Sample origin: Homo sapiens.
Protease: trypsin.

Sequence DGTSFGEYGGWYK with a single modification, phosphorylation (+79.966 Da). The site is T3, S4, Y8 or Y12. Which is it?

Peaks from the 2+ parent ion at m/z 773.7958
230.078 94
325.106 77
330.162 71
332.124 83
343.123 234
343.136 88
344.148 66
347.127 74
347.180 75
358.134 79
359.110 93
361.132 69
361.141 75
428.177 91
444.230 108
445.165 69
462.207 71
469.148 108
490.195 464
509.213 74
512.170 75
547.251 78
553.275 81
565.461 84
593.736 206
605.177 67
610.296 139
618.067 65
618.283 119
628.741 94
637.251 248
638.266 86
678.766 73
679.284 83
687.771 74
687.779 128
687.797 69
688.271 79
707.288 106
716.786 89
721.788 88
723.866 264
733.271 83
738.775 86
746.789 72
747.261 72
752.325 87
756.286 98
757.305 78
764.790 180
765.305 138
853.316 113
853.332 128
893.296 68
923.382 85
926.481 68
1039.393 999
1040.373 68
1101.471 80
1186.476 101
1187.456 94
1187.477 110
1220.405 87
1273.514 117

Checked against y9^2 at 593.736, y6 at 853.332 and y8 at 1039.393: Y8 fits, no fit for S4. It is Y8, and not Y12, that fits y4 at 553.275 and y5 at 610.296. With the modification on Y8 there is a fit to y9^2 at 593.736, y10^2 at 637.251 and y8 at 1039.393; with it on T3 there is not. The modification resides on Y8; written in full, DGTSFGEY(ph)GGWYK.

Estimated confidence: 99%
Interpreted peaks: b4-H2O = 343.123, b4 = 361.132, b5-H2O = 490.195, y4 = 553.275, y9^2 = 593.736, y5 = 610.296, y10-NH3^2 = 628.741, y10^2 = 637.251, y11-H2O^2 = 678.766, y11^2 = 687.771, y11^2+i = 688.271, y12-H2O^2 = 707.288, p-H2O^2 = 764.790, y6 = 853.332, y8 = 1039.393, y9 = 1186.476, y9+i = 1187.477, y10 = 1273.514